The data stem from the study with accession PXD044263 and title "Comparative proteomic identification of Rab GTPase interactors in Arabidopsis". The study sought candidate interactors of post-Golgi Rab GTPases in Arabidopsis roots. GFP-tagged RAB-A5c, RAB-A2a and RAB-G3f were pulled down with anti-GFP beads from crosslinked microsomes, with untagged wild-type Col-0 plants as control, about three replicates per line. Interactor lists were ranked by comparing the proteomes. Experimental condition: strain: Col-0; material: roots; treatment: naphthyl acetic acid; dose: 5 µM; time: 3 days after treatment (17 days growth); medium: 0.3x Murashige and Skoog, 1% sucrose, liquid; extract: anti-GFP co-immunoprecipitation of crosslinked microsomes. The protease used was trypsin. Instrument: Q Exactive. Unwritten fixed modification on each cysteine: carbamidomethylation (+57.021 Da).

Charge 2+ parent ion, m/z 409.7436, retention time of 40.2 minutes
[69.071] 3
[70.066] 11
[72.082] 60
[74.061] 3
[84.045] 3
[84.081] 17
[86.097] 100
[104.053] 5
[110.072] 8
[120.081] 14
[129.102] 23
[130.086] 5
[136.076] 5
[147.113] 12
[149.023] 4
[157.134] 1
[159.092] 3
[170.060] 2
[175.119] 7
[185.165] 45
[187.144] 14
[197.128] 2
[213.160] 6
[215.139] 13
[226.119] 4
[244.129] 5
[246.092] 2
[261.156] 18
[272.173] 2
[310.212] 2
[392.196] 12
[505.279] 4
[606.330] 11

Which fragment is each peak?
ion	m/z
y1	147.11
y2	261.16
y3	392.20
y4	505.28
y5	606.33
b2	213.16
y1-H2O	129.10
y1-NH3	130.09
y2-NH3	244.13
a2	185.17
int IT-CO	187.14
int IT-H2O	197.13
int IT	215.14
int MN	246.09
imm V	72.08
imm T	74.06
imm K-NH3	84.08
imm L/I	86.10
imm M	104.05

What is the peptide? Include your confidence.
VITLMNK
Chance of being right: 99%

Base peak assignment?
For m/z 86.097, the assignment is imm L/I: the immonium ion of leucine or isoleucine.

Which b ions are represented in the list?
b2.